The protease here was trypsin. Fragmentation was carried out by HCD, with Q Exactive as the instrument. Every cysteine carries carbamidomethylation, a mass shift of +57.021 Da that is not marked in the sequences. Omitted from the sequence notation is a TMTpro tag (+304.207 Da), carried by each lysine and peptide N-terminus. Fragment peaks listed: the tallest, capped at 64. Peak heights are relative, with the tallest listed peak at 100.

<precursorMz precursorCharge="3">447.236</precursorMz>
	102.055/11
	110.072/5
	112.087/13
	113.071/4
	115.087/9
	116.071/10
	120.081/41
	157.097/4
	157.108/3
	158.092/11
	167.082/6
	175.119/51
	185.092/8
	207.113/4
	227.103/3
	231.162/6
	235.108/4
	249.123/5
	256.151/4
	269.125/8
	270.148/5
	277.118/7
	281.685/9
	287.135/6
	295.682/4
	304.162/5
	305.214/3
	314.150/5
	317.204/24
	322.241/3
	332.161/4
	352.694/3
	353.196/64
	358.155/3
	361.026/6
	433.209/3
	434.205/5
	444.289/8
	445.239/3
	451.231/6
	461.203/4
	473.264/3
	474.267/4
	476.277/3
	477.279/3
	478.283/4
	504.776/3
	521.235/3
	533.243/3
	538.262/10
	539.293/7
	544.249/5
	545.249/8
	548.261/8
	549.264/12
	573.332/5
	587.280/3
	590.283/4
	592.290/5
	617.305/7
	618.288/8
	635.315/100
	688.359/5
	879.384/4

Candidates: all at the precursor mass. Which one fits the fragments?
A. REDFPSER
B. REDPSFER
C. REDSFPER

Choose B, REDPSFER. b and y ions matched to peaks: 7 for A, 10 for B and 7 for C.

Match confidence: confident
Fragment ions:
635.315 → y5
353.196 → b3++
175.119 → y1
120.081 → Imm-F
112.087 → Imm-R-NH3
158.092 → y1-NH3
102.055 → Imm-E
538.262 → y4
618.288 → y5-NH3
185.092 → int(PS)
277.118 → int(FE)
617.305 → y5-H2O
287.135 → y2-NH3
451.231 → y3
231.162 → b1++
167.082 → int(PS-H2O)
314.150 → int(PSF-H2O)
434.205 → y3-NH3
304.162 → y2
688.359 → b3-NH3
249.123 → int(FE-CO)
573.332 → b2-NH3
207.113 → int(SF-CO)
461.203 → int(PSFE)
295.682 → b2++
157.097 → int(PS-CO)
235.108 → int(SF)
879.384 → y7
332.161 → int(PSF)
305.214 → tag ion
445.239 → b5++
521.235 → y4-NH3
157.108 → y1-H2O